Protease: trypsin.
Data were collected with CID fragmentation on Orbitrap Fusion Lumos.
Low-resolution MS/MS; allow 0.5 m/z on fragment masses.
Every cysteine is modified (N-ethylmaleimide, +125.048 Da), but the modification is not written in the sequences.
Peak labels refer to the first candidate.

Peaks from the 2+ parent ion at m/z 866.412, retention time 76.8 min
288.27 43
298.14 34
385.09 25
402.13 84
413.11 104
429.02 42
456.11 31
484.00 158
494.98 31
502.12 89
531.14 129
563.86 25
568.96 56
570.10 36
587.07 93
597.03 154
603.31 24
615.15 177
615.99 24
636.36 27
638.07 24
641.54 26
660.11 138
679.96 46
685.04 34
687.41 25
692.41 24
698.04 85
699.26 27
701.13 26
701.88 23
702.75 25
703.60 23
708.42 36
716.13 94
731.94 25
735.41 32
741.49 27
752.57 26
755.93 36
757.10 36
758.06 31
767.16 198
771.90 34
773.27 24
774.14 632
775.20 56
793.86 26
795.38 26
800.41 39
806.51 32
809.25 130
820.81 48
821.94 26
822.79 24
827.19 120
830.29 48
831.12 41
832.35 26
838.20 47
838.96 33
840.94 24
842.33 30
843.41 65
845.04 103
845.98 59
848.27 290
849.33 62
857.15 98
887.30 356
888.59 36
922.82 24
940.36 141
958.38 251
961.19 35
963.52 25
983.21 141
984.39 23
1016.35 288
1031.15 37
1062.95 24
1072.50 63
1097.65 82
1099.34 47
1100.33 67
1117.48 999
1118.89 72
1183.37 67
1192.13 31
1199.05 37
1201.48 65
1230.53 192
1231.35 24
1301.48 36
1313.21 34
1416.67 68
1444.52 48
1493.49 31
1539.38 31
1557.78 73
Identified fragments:
385.09 y3-17
402.13 y3
413.11 b3-18
484.00 b4-18
502.12 b4
531.14 y4
587.07 a5
597.03 b5-18
615.15 b5
615.99 b5 isotope
660.11 y5
698.04 b6-18
716.13 b6
774.14 y6
775.20 y6 isotope
827.19 b7-18
845.04 b7
845.98 b7 isotope
857.15 p-18^2
887.30 y7
940.36 b8-18
958.38 b8
1016.35 y8
1072.50 b9
1099.34 y9-18
1100.33 y9-17
1117.48 y9
1183.37 b10-18
1201.48 b10
1230.53 y10
1231.35 y10 isotope
1301.48 y11
1444.52 b12
Best candidate: EWDAITEINEENIR
Estimated probability: 99%
Also possible: n/a
Molecular formula: C74H114N20O28
Matched intensity: 63%
Neutral mass: 1730.809 Da
Order not shown by the fragments: E1-D3, I13-R14